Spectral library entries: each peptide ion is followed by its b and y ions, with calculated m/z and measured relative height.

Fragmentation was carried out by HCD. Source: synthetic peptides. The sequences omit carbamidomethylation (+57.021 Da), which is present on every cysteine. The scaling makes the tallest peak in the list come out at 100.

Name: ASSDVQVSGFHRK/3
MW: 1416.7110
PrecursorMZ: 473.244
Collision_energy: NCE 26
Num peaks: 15
147.113 2 y1+
159.076 18 b2+
303.214 3 y2+
366.201 3 y6++
415.735 8 y7++
440.273 3 y3+
479.764 19 y8++
529.299 25 y9++
586.812 22 y10++
630.328 100 y11++
644.363 7 y5+
673.844 51 y12++
731.395 19 y6+
830.463 12 y7+
958.522 4 y8+

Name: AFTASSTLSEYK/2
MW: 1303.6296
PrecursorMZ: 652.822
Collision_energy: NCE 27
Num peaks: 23
147.113 5 y1+
219.113 48 b2+
310.176 17 y2+
320.160 28 b3+
391.198 4 b4+
414.211 1 y7++
439.219 5 y3+
457.727 1 y8++
478.230 3 b5+
493.245 1 y9++
526.251 20 y4+
543.769 7 y10++
565.262 1 b6+
617.304 3 y11++
639.335 11 y5+
740.383 16 y6+
779.393 1 b8+
827.415 34 y7+
914.447 100 y8+
985.484 59 y9+
1086.531 94 y10+
1158.531 1 b11+
1233.600 1 y11+

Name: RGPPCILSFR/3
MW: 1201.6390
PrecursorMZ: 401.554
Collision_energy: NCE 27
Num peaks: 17
156.095 9 b3++
175.119 15 y1+
204.621 13 b4++
214.130 18 b2+
261.655 4 y4++
284.637 10 b5++
311.183 30 b3+
322.187 8 y2+
341.179 1 b6++
408.235 2 b4+
409.219 68 y3+
446.739 1 y7++
522.303 100 y4+
568.266 68 b5+
635.388 43 y5+
681.350 24 b6+
795.418 6 y6+

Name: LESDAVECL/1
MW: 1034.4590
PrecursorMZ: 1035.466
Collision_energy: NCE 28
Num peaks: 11
243.134 34 b2+
292.133 69 y2+
330.166 12 b3+
421.175 41 y3+
445.193 35 b4+
516.230 100 b5+
520.244 15 y4+
615.298 94 b6+
744.341 42 b7+
793.340 13 y7+
904.372 16 b8+

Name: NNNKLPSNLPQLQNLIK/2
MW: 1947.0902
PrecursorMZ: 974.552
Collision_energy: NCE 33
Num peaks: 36
147.113 4 y1+
229.093 30 b2+
260.197 6 y2+
343.136 16 b3+
373.281 3 y3+
471.231 24 b4+
487.324 7 y4+
498.267 2 b9++
584.315 85 b5+
610.823 1 b11++
615.382 8 y5+
667.365 1 b12++
681.368 2 b6+
682.898 2 y12++
728.466 7 y6+
731.394 1 b13++
739.440 1 y13++
768.400 2 b7+
788.416 2 b14++
803.488 3 y14++
844.958 3 b15++
856.525 2 y7+
860.509 2 y15++
882.443 3 b8+
917.531 1 y16++
953.578 47 y8+
995.527 9 b9+
1066.662 7 y9+
1180.705 4 y10+
1220.638 2 b11+
1267.737 5 y11+
1333.722 1 b12+
1364.790 100 y12+
1461.781 1 b13+
1477.874 14 y13+
1605.969 1 y14+

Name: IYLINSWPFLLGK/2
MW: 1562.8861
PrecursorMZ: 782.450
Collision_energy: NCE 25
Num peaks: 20
147.113 6 y1+
204.134 28 y2+
277.155 98 b2+
317.218 21 y3+
390.239 100 b3+
430.302 8 y4+
503.323 20 b4+
587.835 5 y10++
617.366 12 b5+
644.377 24 y11++
674.424 53 y6+
704.398 7 b6+
725.908 10 y12++
860.503 38 y7+
890.477 5 b7+
947.535 71 y8+
1061.578 96 y9+
1174.662 45 y10+
1287.746 39 y11+
1360.766 6 b11+

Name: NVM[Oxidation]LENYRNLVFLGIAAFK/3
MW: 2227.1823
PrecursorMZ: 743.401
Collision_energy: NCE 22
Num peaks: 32
147.113 5 y1+
214.119 34 b2+
294.181 5 y2+
360.226 2 y7++
361.154 21 b3+
365.218 6 y3+
433.760 9 y8++
436.255 6 y4+
474.238 12 b4+
483.295 2 y9++
518.748 5 b8++
549.340 6 y5+
575.769 20 b9++
603.281 5 b5+
606.361 57 y6+
632.311 80 b10++
674.909 5 y12++
681.845 73 b11++
755.380 32 b12++
811.922 27 b13++
813.462 19 y14++
840.432 6 b14++
866.513 75 y8+
877.983 24 y15++
896.974 4 b15++
932.493 4 b16++
934.525 33 y16++
965.582 24 y9+
968.011 3 b17++
1008.043 100 y17++
1192.709 2 y11+
1362.683 3 b11+

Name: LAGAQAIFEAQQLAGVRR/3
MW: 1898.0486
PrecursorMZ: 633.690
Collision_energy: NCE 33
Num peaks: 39
175.119 9 y1+
185.128 27 b2+
242.150 26 b3+
244.159 1 y4++
279.677 1 y5++
313.187 9 b4+
331.220 1 y2+
336.219 1 y6++
400.248 1 y7++
430.288 1 y3+
441.246 5 b5+
464.278 1 y8++
487.310 1 y4+
499.796 17 y9++
512.283 3 b6+
558.347 2 y5+
564.318 11 y10++
625.367 1 b7+
637.852 48 y11++
671.431 1 y6+
694.394 44 y12++
729.912 71 y13++
772.435 1 b8+
793.942 43 y14++
799.490 1 y7+
829.460 13 y15++
857.971 100 y16++
862.976 1 b17++
893.490 43 y17++
901.478 1 b9+
927.548 1 y8+
972.515 1 b10+
998.585 2 y9+
1100.573 1 b11+
1127.628 1 y10+
1228.632 1 b12+
1274.696 1 y11+
1387.781 1 y12+
1412.753 1 b14+

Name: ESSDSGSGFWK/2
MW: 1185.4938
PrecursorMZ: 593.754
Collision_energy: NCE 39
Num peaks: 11
147.113 39 y1+
217.082 10 b2+
333.192 100 y2+
480.261 15 y3+
537.282 29 y4+
624.314 22 y5+
681.336 45 y6+
768.367 53 y7+
883.394 17 y8+
970.427 18 y9+
1057.458 5 y10+

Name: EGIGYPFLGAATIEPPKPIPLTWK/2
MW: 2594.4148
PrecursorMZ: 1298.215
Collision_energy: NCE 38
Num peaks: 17
147.113 7 y1+
187.071 12 b2+
300.155 4 b3+
333.192 20 y2+
357.177 14 b4+
434.240 25 y3+
520.240 6 b5+
547.324 5 y4+
644.377 100 y5+
757.461 5 y6+
854.513 41 y7+
982.608 9 y8+
1079.661 13 y9+
1176.714 90 y10+
1305.757 7 y11+
1519.888 6 y13+
1718.984 9 y16+

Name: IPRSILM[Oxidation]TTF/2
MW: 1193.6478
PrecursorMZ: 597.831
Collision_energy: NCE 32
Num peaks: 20
166.086 43 y1+
211.144 2 b2+
267.134 52 y2+
284.184 2 b5++
340.726 5 b6++
367.245 6 b3+
368.182 6 y3+
414.244 21 b7++
454.277 9 b4+
464.768 5 b8++
515.217 1 y4+
515.292 2 b9++
541.289 3 y9++
567.361 46 b5+
680.445 100 b6+
827.481 83 b7+
928.528 34 b8+
984.518 4 y8+
1029.576 14 b9+
1081.571 15 y9+

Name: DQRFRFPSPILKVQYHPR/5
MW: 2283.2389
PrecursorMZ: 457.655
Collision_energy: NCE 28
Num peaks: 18
175.119 32 y1+
205.119 7 y3++
272.172 39 y2+
400.214 11 y6++
409.231 5 y3+
417.584 18 y10+++
425.720 11 b6++
453.251 10 b11+++
464.262 39 y7++
517.762 100 b8++
520.804 46 y8++
527.968 8 y13+++
622.830 28 b10++
625.872 15 y10++
626.012 6 b15+++
679.372 12 b11++
700.353 11 y5+
799.421 15 y6+